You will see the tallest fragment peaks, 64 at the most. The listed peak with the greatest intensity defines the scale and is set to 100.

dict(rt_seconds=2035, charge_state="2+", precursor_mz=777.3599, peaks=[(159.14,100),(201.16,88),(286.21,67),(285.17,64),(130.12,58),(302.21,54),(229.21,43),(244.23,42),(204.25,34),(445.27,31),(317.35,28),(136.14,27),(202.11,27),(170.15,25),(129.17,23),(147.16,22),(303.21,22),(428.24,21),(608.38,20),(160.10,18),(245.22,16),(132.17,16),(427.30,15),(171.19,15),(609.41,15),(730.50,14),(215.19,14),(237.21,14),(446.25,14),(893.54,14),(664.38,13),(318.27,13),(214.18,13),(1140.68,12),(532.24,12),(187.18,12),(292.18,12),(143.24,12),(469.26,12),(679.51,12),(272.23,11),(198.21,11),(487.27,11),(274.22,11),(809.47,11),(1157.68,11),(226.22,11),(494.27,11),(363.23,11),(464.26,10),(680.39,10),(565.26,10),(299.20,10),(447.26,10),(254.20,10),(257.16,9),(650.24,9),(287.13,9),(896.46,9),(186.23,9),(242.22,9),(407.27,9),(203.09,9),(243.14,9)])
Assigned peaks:
y1 +K: 147.16
y2 +G: 204.25
y3 +L: 317.35
y4 +Q: 445.27
y5 +Y: 608.38
y6 +A: 679.51
y8^2 +EE: 469.26
b2 +WD: 302.21
y1-H2O: 129.17
y1-NH3: 130.12
y2-H2O: 186.23
y2-NH3: 187.18
y3-H2O: 299.20
y4-H2O: 427.30
a2: 274.22
immonium Y: 136.14
Leading candidate: WDLSDEEAYQLGK
Est. probability: 99%
Alternative assignments: n/a
Elemental formula: C69H100N16O25
Share of listed intensity explained: 29%
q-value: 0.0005
Protein match: Proteasome subunit beta (411206, A0A7M7R870)
Location: 219-231
Taxon: Apis mellifera
Measured neutral mass: 1552.705 Da
Order taken from the database: W1-D2, L3-D5

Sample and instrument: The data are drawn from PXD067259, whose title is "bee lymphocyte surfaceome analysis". Sample species: Apis mellifera. The sample: material: hemocytes; extract: cell-surface tryptic shaving peptides. Enzyme: trypsin. Recorded with HCD fragmentation (instrument: Orbitrap Exploris 240). The fragment scans are low resolution (about ±0.5 m/z).